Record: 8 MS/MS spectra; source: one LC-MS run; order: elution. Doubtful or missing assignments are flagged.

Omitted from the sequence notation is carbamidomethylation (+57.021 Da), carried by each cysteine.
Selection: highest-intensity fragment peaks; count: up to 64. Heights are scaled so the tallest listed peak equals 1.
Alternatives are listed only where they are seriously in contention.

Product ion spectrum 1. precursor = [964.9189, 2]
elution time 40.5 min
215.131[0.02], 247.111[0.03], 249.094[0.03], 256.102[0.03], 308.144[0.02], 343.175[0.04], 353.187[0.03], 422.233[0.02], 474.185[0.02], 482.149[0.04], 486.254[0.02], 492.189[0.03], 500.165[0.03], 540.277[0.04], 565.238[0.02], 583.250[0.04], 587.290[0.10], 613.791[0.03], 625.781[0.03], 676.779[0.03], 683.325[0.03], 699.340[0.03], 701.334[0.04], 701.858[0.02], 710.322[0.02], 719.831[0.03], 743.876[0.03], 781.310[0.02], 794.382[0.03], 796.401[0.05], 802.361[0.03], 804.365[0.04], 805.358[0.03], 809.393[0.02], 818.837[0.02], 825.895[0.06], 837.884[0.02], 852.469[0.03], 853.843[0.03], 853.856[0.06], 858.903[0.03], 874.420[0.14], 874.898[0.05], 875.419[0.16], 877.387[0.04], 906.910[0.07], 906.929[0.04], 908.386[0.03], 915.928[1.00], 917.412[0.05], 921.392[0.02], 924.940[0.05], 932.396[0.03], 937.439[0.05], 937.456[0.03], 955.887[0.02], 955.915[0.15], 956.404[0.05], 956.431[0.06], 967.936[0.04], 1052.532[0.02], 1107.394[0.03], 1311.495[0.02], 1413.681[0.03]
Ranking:
#1 SHKDDS[Phospho]ELDFSALCPK (85%)
#2 another sequence or form (15%)
Calculated mass: 1927.8023 Da | Matched intensity: 41% | From protein: Reticulophagy regulator 1 (RETREG1, Q9H6L5) | Residues the ladder does not order: H2-K3, S6-L8, F10-K16
Fragment ions: p-H3PO4²⁺ (915.93), p-H2O²⁺ (955.92), y8 (937.44), p-NH3²⁺ (956.40), b5 (583.25), b9 (1107.39), b3 (353.19), b5-H2O (565.24), y15²⁺ (921.39), b7-H3PO4 (781.31)

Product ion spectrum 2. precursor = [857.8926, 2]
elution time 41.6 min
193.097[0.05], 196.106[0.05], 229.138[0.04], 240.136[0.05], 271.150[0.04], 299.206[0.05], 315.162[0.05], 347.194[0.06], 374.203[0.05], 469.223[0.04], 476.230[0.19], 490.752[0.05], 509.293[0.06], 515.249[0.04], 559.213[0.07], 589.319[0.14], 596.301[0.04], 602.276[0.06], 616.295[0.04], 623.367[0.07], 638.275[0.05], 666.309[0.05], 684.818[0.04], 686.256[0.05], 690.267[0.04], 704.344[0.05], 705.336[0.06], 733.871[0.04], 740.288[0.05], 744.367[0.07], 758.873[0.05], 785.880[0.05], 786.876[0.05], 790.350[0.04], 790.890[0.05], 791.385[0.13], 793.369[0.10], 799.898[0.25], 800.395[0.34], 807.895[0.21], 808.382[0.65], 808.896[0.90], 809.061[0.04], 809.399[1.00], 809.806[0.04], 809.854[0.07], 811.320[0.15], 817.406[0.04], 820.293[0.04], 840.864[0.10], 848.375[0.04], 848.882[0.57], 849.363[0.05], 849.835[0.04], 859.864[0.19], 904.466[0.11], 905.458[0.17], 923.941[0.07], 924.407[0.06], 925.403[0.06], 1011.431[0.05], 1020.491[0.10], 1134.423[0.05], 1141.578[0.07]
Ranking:
#1 EKGS[Phospho]TLDLSDLEAEK (75%)
#2 EKGST[Phospho]LDLSDLEAEK (20%)
Too few site-determining ions to place the modification firmly.
From protein: Stearoyl-CoA desaturase (SCD, O00767)
Fragment ions for the leading candidate: p-H3PO4²⁺ iso1 (809.40), p-H3PO4²⁺ (808.90), p-H2O²⁺ (848.88), y4 (476.23), b7 (811.32), y5 (589.32), y7 (791.39), y8 (904.47), y14²⁺ (793.37), b11-H3PO4 (1141.58), b8 iso1 (925.40), b8 (924.41), y3 (347.19), y6 (704.34), b9 (1011.43), p-NH3²⁺ (849.36), b2-H2O (240.14), b3 (315.16)

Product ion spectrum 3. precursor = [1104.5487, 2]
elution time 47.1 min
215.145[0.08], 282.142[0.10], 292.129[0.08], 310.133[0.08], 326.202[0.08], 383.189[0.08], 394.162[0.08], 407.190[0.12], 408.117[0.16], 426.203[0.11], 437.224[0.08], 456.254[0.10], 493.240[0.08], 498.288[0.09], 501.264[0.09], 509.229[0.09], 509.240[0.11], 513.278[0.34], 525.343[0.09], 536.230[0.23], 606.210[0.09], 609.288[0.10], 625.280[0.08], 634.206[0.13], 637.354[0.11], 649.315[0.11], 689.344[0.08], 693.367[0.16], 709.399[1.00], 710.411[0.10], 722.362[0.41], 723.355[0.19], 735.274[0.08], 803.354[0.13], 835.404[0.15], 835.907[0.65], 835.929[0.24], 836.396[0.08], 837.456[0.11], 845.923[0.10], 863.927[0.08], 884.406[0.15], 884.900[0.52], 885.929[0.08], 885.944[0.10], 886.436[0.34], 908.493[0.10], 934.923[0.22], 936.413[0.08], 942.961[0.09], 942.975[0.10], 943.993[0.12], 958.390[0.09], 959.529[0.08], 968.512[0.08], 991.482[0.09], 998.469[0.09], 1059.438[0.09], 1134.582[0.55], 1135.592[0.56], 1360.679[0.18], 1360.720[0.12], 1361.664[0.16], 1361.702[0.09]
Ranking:
#1 LIITPET[Phospho]PEPEAQPVGPPSR (99%)
Calculated mass: 2207.0875 Da | Matched intensity: 39% | From protein: Inositol-trisphosphate 3-kinase C (ITPKC, Q96DU7) | Residues the ladder does not order: P5-T7, P8-E9, P10-E11, P14-V15, P17-R20
Fragment ions: y7 (709.40), y11 iso1 (1135.59), y11 (1134.58), y14-H3PO4²⁺ (722.36), y5 (513.28), y17²⁺ (934.92), y13 (1360.68), int. PET[Phospho] (408.12), y16-H3PO4²⁺ (835.40), y16²⁺ (884.41), y8 (837.46), y4 (456.25), y9 (908.49), y17-H3PO4²⁺ (885.93)

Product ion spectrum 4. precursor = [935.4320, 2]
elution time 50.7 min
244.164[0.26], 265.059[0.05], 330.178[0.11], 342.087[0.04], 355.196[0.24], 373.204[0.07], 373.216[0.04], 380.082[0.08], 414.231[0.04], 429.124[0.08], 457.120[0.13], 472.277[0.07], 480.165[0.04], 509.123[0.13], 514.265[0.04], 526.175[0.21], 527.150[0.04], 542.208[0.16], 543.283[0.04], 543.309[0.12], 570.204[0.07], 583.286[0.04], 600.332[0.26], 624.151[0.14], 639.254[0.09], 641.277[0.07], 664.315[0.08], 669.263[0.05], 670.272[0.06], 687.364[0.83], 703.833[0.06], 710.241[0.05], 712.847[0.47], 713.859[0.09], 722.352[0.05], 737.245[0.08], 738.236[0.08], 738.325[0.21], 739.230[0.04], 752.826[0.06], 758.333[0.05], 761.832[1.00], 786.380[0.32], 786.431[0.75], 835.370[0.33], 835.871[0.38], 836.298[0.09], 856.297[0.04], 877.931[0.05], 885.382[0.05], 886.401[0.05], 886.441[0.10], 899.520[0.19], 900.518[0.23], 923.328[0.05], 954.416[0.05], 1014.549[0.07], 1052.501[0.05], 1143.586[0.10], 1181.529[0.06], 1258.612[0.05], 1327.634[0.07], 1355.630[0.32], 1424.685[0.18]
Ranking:
#1 VTFPS[Phospho]DEDIVSGAVEPK (99%)
Calculated mass: 1868.8445 Da | Matched intensity: 70% | From protein: Protein phosphatase 1 regulatory subunit 37 (PPP1R37, O75864) | Residues the ladder does not order: V1-T2, P4-S5, P16-K17
Fragment ions: y14²⁺ (761.83), y7 (687.36), y8 (786.43), y14-H3PO4²⁺ (712.85), y15²⁺ iso1 (835.87), y15²⁺ (835.37), y15-H3PO4²⁺ (786.38), y6 (600.33), y2 (244.16), y3-H2O (355.20), y9 (899.52), y14-H3PO4 (1424.69), int. PS[Phospho]DED (624.15), int. PS[Phospho]DE (509.12), y5 (543.31), b3-H2O (330.18), y11 (1143.59), p-H3PO4²⁺ (886.44), int. PS[Phospho]D (380.08), y13-H3PO4²⁺ (664.32), y10 (1014.55), y13-H3PO4 (1327.63), y3 (373.20), y4 (472.28), y14-H2O²⁺ (752.83), y12 (1258.61), b7-H3PO4 (758.33), int. PS[Phospho] (265.06), int. FPS[Phospho]D (527.15), b7 (856.30), b5-H3PO4 (514.27)

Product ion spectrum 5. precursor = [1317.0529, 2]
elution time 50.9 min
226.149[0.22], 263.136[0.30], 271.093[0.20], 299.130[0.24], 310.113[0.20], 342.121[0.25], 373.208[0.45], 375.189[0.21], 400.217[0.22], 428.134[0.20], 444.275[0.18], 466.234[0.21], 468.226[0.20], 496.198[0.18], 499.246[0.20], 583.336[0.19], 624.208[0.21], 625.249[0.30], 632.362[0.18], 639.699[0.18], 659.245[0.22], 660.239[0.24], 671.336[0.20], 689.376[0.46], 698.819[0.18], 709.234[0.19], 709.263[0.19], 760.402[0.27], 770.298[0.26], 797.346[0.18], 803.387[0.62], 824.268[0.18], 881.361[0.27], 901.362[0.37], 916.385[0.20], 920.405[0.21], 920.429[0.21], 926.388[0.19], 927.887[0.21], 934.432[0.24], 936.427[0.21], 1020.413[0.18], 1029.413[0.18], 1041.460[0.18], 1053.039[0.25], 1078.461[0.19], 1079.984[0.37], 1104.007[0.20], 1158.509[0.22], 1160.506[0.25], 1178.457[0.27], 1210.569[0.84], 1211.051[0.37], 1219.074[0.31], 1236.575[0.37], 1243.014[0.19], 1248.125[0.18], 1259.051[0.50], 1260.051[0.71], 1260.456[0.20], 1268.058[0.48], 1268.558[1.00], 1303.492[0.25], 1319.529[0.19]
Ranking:
#1 S[Phospho]FSKEELMS[Phospho]SDLEETAGSTSIPK (45%)
#2 S[Phospho]FSKEELMSS[Phospho]DLEETAGSTSIPK (40%)
#3 another sequence or form (15%)
Too few site-determining ions to place the modification firmly.
From protein: Nucleolar protein 56 (NOP56, O00567)
Fragment ions for the leading candidate: p-H3PO4²⁺ iso1 (1268.56), b7-H3PO4 (803.39), p-H3PO4²⁺ (1268.06), y7 (689.38), b7 (901.36), y8 (760.40), b11-H3PO4 (1303.49), b8-H3PO4 (934.43), b5 (659.25), y4 (444.28), y6 (632.36)

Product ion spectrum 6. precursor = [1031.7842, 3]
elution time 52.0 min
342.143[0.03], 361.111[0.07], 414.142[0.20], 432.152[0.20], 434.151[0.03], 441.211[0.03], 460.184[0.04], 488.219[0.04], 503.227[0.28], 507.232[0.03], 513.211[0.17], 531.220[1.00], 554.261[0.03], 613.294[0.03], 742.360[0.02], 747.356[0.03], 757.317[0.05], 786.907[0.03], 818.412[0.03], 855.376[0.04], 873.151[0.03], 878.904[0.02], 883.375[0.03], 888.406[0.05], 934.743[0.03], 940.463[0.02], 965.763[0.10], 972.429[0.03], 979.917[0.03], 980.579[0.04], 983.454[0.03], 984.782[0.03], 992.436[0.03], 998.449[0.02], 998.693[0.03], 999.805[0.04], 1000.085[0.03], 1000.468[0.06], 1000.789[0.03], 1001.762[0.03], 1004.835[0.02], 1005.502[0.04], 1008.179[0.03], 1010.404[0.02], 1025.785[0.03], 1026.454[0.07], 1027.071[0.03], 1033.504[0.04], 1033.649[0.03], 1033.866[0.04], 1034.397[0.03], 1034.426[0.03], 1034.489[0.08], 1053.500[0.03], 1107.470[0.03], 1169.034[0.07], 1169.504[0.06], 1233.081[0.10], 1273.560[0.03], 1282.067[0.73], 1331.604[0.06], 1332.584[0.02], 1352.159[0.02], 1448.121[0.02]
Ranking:
#1 EACAVPEPQESGSEEHLPLS[Phospho]QFTTVDR (30%)
#2 EACAVPEPQESGSEEHLPLSQFT[Phospho]TVDR (15%)
#3 EACAVPEPQESGSEEHLPLSQFTT[Phospho]VDR (10%)
#4 another sequence or form (45%)
Too few site-determining ions to place the modification firmly.
Fragment ions for the leading candidate: b5 (531.22), y22²⁺ (1282.07), a5 (503.23), b4 (432.15), b4-H2O (414.14), b5-H2O (513.21), y22-H3PO4²⁺ (1233.08), b3 (361.11), y20²⁺ (1169.03), y23²⁺ (1331.60), b7 (757.32), p-H2O³⁺ (1025.79), y12²⁺ (747.36), y22-NH3²⁺ (1273.56)

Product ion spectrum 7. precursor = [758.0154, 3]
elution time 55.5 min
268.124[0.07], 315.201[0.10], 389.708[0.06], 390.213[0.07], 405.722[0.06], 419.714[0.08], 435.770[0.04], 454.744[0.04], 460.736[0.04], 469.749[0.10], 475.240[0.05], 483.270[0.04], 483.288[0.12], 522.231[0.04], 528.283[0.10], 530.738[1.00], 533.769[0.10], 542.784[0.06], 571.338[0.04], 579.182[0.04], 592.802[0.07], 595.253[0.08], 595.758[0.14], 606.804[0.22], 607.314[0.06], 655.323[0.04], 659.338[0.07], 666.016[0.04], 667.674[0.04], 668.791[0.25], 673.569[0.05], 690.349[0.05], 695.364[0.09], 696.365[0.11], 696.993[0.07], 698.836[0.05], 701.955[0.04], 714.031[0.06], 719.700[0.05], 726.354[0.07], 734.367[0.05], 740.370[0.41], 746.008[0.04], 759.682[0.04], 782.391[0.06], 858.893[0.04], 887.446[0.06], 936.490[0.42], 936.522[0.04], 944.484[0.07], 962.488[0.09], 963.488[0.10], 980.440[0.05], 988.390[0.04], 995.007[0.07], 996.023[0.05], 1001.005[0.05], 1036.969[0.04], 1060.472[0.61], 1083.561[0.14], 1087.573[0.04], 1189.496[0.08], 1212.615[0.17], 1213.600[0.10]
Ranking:
#1 LDHINFPVFEPST[Phospho]PDPAPAK (85%)
#2 LDHINFPVFEPS[Phospho]TPDPAPAK (5%)
Too few site-determining ions to place the modification firmly.
Calculated mass: 2271.0613 Da | Matched intensity: 61% | From protein: Nonsense-mediated mRNA decay factor SMG8 (SMG8, Q8ND04) | Residues the ladder does not order: L1-F6, P7-V8, P14-D15, P16-A17, P18-K20
Fragment ions for the leading candidate: y10²⁺ (530.74), y10 (1060.47), b8 (936.49), b6 (740.37), y12²⁺ (668.79), b10²⁺ (606.80), b10 (1212.62), b9 (1083.56), y5 (483.29), b9-NH3²⁺ (533.77), y3 (315.20), y10-H3PO4 iso1 (963.49), y7 (695.36), y10-H3PO4 (962.49), y11²⁺ (595.25), y11 (1189.50), y8-H3PO4²⁺ (389.71), b12²⁺ (698.84), b11²⁺ (655.32), y10-NH3²⁺ (522.23)

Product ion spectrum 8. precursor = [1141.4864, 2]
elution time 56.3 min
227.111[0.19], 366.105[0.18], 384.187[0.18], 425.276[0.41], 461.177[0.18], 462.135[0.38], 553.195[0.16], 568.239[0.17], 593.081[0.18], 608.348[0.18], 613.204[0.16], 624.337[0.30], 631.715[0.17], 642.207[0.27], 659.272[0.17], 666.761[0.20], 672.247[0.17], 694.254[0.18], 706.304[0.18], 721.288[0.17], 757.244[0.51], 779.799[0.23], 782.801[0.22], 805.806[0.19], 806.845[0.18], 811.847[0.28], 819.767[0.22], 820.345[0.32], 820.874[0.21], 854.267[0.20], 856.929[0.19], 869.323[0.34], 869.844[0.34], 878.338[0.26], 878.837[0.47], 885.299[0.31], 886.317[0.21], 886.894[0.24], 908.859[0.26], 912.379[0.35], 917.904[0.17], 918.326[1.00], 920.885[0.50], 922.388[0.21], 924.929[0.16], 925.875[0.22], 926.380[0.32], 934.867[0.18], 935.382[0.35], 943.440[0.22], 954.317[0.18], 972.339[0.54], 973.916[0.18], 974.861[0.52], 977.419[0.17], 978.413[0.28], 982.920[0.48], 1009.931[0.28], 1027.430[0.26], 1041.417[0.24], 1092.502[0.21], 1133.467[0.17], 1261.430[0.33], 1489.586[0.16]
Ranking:
#1 RSSS[Phospho]SGDQSSDSLNS[Phospho]PTLLAL (25%)
#2 RSSSS[Phospho]GDQSSDSLNS[Phospho]PTLLAL (25%)
#3 RS[Phospho]SSSGDQSSDSLNS[Phospho]PTLLAL (20%)
#4 RSS[Phospho]SSGDQSSDSLNS[Phospho]PTLLAL (20%)
#5 another sequence or form (10%)
Too few site-determining ions to place the modification firmly.
From protein: Fos-related antigen 2 (FOSL2, P15408)
Fragment ions for the leading candidate: b17-H2O²⁺ (918.33), b9 (972.34), b18-H2O²⁺ (974.86), b7 (757.24), b17-H3PO4²⁺ iso1 (878.84), int. PTLL (425.28), b12 (1261.43), b8 (885.30), b17-H3PO4²⁺ (878.34), b15-NH3²⁺ (819.77), p-H3PO4²⁺ (1092.50), b2-NH3 (227.11), int. S[Phospho]PT (366.11), b9-H2O (954.32), b7-H3PO4 (659.27)

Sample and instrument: The analysed material came from Homo sapiens. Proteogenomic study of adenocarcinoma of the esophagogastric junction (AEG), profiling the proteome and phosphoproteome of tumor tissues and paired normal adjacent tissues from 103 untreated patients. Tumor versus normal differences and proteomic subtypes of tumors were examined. Protein digestion was performed with trypsin. Acquired on autoflex.